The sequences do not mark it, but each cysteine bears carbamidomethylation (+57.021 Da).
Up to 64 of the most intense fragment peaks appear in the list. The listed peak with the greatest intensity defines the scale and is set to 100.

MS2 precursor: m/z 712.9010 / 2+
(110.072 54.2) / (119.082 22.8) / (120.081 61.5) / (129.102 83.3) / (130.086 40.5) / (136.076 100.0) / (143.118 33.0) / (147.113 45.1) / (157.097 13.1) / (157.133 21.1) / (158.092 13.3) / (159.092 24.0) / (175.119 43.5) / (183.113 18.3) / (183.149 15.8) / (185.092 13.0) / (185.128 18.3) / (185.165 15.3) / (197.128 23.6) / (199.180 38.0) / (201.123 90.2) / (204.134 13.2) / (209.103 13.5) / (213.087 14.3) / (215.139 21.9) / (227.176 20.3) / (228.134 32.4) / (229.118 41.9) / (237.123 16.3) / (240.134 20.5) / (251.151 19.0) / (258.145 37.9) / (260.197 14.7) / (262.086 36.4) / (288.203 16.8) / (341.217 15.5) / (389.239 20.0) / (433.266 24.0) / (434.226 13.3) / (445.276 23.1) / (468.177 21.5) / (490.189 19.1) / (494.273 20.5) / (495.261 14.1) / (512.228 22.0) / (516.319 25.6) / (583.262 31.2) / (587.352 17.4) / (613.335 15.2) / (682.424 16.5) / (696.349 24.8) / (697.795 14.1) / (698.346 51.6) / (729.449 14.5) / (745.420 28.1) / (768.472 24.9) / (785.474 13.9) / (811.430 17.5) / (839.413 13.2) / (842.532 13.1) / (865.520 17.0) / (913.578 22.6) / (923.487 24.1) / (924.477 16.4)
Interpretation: TCLHAILNILEK (secure)
Modifications: only the fixed ones
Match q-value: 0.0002
From protein: Nuclear pore complex protein Nup205 (NUP205, Q92621)
Location: 1031-1042
Order not fixed by the main ion series: T1-C2, L3-H4, L7-I9, L10-E11
Ion assignments: 147.113 y1 +K, 389.239 y3 +LE, 729.449 y6 +LNI, 842.532 y7 +I, 913.578 y8 +A, 262.086 b2 +TC, 512.228 b4 +LH, 583.262 b5 +A, 696.349 b6 +I, 129.102 y1-H2O, 130.086 y1-NH3, 258.145 y2-H2O, 341.217 internal-ILN, 110.072 imm(H)

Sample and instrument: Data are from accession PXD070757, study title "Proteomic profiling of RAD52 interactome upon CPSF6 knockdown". This one is from Homo sapiens. Recorded for this sample: strain: HEK293T; material: cells; genotype: control shRNA; extract: anti-FLAG immunoprecipitation. The digesting enzyme was trypsin. The peptide ions were fragmented by HCD; the mass spectrometer was Q Exactive.